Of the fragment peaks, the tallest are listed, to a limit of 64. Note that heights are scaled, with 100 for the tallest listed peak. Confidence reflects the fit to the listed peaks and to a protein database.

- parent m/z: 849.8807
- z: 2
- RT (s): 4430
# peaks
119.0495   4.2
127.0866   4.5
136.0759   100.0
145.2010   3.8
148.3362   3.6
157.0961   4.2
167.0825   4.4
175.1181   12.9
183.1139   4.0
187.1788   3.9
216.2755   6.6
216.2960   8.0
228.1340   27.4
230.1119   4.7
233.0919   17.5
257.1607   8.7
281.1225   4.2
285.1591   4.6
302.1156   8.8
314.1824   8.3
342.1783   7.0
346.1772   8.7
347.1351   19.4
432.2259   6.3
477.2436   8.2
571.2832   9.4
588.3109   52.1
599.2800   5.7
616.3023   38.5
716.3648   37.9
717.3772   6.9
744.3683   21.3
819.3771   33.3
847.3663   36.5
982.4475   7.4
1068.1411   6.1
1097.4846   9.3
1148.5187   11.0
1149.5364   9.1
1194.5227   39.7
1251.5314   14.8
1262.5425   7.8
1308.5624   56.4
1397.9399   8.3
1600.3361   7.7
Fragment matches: [(175.12, "y1 +R"), (588.31, "y5"), (716.36, "y7 +GA"), (819.38, "y8 +C"), (982.45, "y9 +Y"), (1097.48, "y10 +S[+27.9949]"), (1194.52, "y11 +P"), (1251.53, "y12 +G"), (1308.56, "y13 +G"), (228.13, "b3 +GGL"), (571.28, "y5-17"), (136.08, "imm. Y")]
Best candidate: GGLYGGPS[+27.9949]YCGAPTSQR [35%]
Neutral mass: 1697.747 Da

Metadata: The digestion used trypsin. Acquired on Q Exactive HF.